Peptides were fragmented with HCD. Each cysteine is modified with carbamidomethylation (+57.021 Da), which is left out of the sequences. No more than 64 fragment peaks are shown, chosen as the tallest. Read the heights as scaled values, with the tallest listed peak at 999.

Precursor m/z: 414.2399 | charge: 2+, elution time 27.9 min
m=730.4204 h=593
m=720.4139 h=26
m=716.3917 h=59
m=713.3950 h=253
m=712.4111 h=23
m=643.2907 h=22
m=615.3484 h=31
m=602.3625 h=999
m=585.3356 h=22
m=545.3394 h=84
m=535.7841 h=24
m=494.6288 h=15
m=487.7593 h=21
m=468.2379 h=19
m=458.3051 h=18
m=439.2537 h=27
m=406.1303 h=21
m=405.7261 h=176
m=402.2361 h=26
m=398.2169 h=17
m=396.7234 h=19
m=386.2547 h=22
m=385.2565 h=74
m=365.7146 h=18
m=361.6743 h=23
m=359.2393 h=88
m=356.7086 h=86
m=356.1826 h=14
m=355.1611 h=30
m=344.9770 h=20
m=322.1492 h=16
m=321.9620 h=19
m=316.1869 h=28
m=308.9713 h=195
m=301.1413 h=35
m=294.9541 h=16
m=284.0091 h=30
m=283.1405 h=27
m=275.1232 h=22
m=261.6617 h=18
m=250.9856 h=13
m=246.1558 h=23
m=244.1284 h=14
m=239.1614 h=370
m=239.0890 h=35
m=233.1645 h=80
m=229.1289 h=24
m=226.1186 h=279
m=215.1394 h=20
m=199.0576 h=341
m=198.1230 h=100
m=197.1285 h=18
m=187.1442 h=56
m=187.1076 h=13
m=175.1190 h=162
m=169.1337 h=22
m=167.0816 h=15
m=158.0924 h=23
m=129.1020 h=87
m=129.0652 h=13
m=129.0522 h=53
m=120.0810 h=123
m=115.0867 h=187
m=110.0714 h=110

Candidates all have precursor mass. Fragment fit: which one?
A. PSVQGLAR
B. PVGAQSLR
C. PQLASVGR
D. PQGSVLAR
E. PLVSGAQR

Select D (PQGSVLAR). Per candidate, the matched b and y ions number 5 for A, 4 for B, 5 for C, 10 for D and 3 for E.

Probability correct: 0.99
Fragment assignments: 175.1190 (y1); 246.1558 (y2); 359.2393 (y3); 458.3051 (y4); 545.3394 (y5); 602.3625 (y6); 730.4204 (y7); 365.7146 (y7²⁺); 226.1186 (b2); 283.1405 (b3); 158.0924 (y1-NH3); 229.1289 (y2-NH3); 585.3356 (y6-NH3); 712.4111 (y7-H2O); 713.3950 (y7-NH3); 356.7086 (y7-H2O²⁺); 198.1230 (a2); 405.7261 (precursor-NH3²⁺); 187.1076 (internal-SV); 244.1284 (internal-GSV)